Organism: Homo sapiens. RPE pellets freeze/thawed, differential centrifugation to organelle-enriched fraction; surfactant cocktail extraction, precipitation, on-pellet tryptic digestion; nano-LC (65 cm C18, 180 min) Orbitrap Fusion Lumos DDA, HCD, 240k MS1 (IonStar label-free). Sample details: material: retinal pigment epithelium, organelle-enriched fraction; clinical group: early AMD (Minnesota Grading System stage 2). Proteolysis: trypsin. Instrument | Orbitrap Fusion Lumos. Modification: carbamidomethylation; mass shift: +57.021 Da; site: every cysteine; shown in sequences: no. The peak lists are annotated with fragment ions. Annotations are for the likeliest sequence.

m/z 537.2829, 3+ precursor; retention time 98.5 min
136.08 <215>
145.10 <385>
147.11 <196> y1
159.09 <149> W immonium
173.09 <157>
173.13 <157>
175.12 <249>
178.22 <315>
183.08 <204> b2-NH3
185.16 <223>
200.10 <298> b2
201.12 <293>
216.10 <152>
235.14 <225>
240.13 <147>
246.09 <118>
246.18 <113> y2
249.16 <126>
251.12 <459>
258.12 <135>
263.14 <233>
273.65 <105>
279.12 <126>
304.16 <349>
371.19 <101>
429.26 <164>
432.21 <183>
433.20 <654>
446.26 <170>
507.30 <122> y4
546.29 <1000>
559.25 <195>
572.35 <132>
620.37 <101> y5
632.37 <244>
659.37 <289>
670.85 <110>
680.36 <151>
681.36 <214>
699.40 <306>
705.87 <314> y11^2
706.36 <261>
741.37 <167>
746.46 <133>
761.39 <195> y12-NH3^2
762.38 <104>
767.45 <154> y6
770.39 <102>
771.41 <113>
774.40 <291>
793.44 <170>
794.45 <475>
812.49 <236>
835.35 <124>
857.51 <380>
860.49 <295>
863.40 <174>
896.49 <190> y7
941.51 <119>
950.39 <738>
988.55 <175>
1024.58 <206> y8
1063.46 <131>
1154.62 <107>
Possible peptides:
  AQAWEKEFINFVK	99%
Modified residues: none
Chemical formula: C77H112N18O20
Monoisotopic mass: 1608.8300 Da
Matched intensity: 15%
Protein match: NPC intracellular cholesterol transporter 1 (NPC1, O15118)
Position in protein: 580-592
Neutral mass: 1608.827 Da
Stretches of unproven order: A1-Q2, A3-E5, N10-F11